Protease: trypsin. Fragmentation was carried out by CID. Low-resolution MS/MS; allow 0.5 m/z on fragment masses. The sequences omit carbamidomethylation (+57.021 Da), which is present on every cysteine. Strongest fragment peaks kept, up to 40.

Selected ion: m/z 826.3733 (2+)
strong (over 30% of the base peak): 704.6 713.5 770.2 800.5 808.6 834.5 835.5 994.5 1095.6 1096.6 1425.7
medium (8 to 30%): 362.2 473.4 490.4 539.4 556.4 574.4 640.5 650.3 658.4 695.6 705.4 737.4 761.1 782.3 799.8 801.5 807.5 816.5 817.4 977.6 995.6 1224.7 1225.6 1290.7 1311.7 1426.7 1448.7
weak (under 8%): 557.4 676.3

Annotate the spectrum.
362.2 y4; 490.4 y5 +Q; 650.3 y6 +C; 737.4 y7 +S; 834.5 y8 +P; 994.5 y9 +C; 1095.6 y10 +T; 1224.7 y11 +E; 1311.7 y12 +S; 1425.7 y14 +GG; 713.5 y14++; 770.2 y15++ +L; 557.4 b6; 658.4 b7 +T; 1290.7 b12; 1448.7 b14 +GT; 473.4 y5-NH3; 816.5 y8-H2O; 704.6 y14-H2O++; 761.1 y15-H2O++; 539.4 b6-H2O; 640.5 b7-H2O; 800.5 b8-H2O; 801.5 b8-H2O isotope; 835.5 y8 isotope; 995.6 y9 isotope; 1096.6 y10 isotope; 1225.6 y11 isotope; 1426.7 y14 isotope

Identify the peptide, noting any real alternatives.
ILGGSETCPSCQGTGK (secure)

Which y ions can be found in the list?
y4, y5, y6, y7, y8, y9, y10, y11, y12, y14 and y15.

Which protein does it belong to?
Uncharacterized protein YuiA (yuiA, O32110), residues 24 to 39.

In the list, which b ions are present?
b6, b7, b12 and b14.

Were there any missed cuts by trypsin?
None present.